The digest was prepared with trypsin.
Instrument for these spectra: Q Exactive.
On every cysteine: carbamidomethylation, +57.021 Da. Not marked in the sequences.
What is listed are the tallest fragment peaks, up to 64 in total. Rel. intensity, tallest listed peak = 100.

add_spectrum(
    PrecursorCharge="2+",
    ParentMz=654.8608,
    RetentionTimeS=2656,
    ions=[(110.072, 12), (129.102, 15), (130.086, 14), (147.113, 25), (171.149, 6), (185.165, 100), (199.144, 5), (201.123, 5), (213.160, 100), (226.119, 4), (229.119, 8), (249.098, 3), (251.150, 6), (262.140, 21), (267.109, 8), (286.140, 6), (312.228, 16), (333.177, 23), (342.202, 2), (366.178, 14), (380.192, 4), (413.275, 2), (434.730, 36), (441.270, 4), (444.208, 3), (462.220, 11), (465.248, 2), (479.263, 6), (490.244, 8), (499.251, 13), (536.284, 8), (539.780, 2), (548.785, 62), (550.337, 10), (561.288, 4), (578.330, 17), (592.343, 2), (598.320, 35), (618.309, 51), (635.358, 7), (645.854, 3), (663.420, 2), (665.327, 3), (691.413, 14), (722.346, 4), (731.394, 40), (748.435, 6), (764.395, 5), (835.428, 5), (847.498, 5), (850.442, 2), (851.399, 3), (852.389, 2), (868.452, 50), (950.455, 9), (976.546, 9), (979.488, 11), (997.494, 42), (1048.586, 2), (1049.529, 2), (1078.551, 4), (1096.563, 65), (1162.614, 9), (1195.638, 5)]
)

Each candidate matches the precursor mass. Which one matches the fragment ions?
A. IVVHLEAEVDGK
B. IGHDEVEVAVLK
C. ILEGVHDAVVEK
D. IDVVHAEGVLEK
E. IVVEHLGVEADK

Best fit: E

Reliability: 99%
Peaks accounted for: immonium H at 110.072; y_1-H2O at 129.102; y_1-NH3 at 130.086; y_1 at 147.113; int VV-CO at 171.149; a_2 at 185.165; int VV at 199.144; int VE-CO at 201.123; b_2 at 213.160; int VE at 229.119; int EH-H2O at 249.098; int HL at 251.150; y_2 at 262.140; int EH at 267.109; int GVE at 286.140; b_3 at 312.228; y_3 at 333.177; int VEH at 366.178; int EHL at 380.192; a_4 at 413.275; y_8^2 at 434.730; b_4 at 441.270; y_4-H2O at 444.208; y_4 at 462.220; int VVEH at 465.248; int VEHL at 479.263; y_9-H2O^2 at 490.244; y_9^2 at 499.251; y_10-H2O^2 at 539.780; y_10^2 at 548.785; a_5 at 550.337; y_5 at 561.288; b_5 at 578.330; y_11^2 at 598.320; y_6 at 618.309; precursor-H2O^2 at 645.854; a_6 at 663.420; b_6 at 691.413; y_7 at 731.394; b_7 at 748.435; b_8 at 847.498; y_8-H2O at 850.442; y_8 at 868.452; b_9 at 976.546; y_9-H2O at 979.488; y_9 at 997.494; y_10-H2O at 1078.551; y_10 at 1096.563; b_11 at 1162.614; y_11 at 1195.638